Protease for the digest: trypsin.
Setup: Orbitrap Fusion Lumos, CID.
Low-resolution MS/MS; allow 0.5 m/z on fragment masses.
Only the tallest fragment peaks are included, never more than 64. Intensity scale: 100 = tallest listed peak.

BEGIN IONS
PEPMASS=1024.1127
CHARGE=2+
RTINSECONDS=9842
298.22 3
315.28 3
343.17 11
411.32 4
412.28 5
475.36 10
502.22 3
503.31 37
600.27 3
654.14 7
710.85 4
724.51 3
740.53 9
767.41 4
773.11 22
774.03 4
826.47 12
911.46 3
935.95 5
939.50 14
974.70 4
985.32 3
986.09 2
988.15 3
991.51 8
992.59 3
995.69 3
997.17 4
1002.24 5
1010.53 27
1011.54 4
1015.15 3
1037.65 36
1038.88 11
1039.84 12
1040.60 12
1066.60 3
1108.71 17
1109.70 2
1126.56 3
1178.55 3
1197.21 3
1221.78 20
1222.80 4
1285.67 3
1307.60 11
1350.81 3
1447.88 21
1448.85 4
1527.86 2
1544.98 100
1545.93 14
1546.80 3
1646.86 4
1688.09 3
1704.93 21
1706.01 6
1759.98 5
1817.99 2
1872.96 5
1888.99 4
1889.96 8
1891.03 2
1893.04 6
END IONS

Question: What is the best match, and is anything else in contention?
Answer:
1) [TMT6plex]-LC[Carbamidomethyl]PPELAPAELLLLLR [secure, 99%]

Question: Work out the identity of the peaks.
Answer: 740.53 [y6] | 1037.65 [y9] | 1108.71 [y10] | 1221.78 [y11] | 1350.81 [y12] | 1447.88 [y13] | 724.51 [y13++] | 1544.98 [y14] | 773.11 [y14++] | 1704.93 [y15] | 343.17 [b1] | 503.31 [b2] | 600.27 [b3] | 826.47 [b5] | 939.50 [b6] | 1010.53 [b7] | 1178.55 [b9] | 1307.60 [b10] | 1646.86 [b13] | 1759.98 [b14] | 1872.96 [b15] | 1527.86 [y14-NH3] | 315.28 [a1] | 475.36 [a2] | 911.46 [a6] | 1015.15 [p-H2O++] | 1011.54 [b7 iso1] | 1109.70 [y10 iso1] | 1222.80 [y11 iso1] | 1448.85 [y13 iso1] | 1545.93 [y14 iso1] | 1706.01 [y15 iso1]

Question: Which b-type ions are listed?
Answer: b1, b2, b3, b5, b6, b7, b9, b10, b13, b14 and b15.

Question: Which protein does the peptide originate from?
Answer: BLOC-2 complex member HPS6 (HPS6, Q86YV9), residues 694 to 709.